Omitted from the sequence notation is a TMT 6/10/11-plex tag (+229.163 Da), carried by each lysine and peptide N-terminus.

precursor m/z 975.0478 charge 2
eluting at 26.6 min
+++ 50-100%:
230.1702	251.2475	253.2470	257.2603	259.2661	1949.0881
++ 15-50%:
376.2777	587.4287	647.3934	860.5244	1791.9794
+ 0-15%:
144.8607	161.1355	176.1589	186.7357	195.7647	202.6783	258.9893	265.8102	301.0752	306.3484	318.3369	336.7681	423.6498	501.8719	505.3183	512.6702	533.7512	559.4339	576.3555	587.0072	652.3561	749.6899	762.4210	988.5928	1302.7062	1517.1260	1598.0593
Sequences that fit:
#1 KASDQAQDAAEK, probability 0.99
PTMs: only the fixed ones | Chemical formula: C74[13C]12H144N19[15N]3O28 | Precursor error: -1.2 ppm | Bond coverage: 8 of 11 | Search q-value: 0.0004 | Species: Pisum sativum | Order not fixed by the main ion series: A2-D4, A6-Q7
Assigned peaks:
| m/z | ion |
|---|---|
| 1949.09 | p |
| 230.17 | intact tag |
| 860.52 | b(4) |
| 647.39 | y(4) |
| 376.28 | y(1) |
| 587.43 | b(1) |
| 505.32 | y(2) |
| 576.36 | y(3) |
| 1302.71 | b(8) |
| 762.42 | y(5) |
| 988.59 | b(5) |
| 559.43 | a(1) |

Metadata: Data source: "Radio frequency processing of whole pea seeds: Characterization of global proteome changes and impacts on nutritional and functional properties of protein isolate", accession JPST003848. Origin (species): Lathyrus oleraceus subsp. oleraceus. Conditions of this sample: material: seed protein isolate. Peptides were generated by digestion with trypsin. Acquisition was done on Q Exactive.